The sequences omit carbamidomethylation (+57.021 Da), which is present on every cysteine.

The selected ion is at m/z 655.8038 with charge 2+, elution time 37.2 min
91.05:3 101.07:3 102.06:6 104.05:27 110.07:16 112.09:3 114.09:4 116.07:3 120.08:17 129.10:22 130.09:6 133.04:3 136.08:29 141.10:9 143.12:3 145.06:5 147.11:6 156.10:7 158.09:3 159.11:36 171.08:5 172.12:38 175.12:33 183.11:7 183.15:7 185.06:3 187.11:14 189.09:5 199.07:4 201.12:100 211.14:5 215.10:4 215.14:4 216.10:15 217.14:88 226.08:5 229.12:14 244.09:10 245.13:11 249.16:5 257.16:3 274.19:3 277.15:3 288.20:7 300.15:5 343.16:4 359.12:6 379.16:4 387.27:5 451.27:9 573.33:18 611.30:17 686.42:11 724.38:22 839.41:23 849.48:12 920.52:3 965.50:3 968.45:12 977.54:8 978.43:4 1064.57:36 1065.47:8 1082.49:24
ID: DINEDLCYLR - confident, 99%
Mods: only the fixed ones | Molecular formula: C55H87N15O20S | Error: -3.2 ppm | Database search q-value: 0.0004 | Precursor neutral mass: 1309.593 Da
Identified fragments: {"a(2)": 201.12, "y(1)": 175.12, "imm Y": 136.08, "y(8)": 1082.49, "y(6)": 839.41, "y(5)": 724.38, "y(4)": 611.30, "b(2)": 229.12, "y(7)": 968.45, "y(3)": 451.27, "y(8)-NH3": 1065.47, "y(2)": 288.20, "internal NED": 359.12, "imm E": 102.06, "b(3)": 343.16, "y(1)-NH3": 158.09, "imm R-NH3": 112.09, "imm C(cam)": 133.04}
Likely interfering peptide: MISGAYLGEIVR (2+, m/z 654.85): b(2) 245.13, y(2) 274.19, y(3) 387.27, y(5) 573.33, y(6) 686.42, y(7) 849.48, y(8) 920.52, y(9) 977.54, y(10) 1064.57

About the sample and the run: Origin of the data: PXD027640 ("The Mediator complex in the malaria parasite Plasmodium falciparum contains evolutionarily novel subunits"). The sample analysed here came from Plasmodium falciparum 3D7. Conditions of this sample: strain: 3D7; genotype: PfMed31 HA-tagged; treatment: bait: PfMed31-HA. The digestion used trypsin. These spectra were measured on Q Exactive.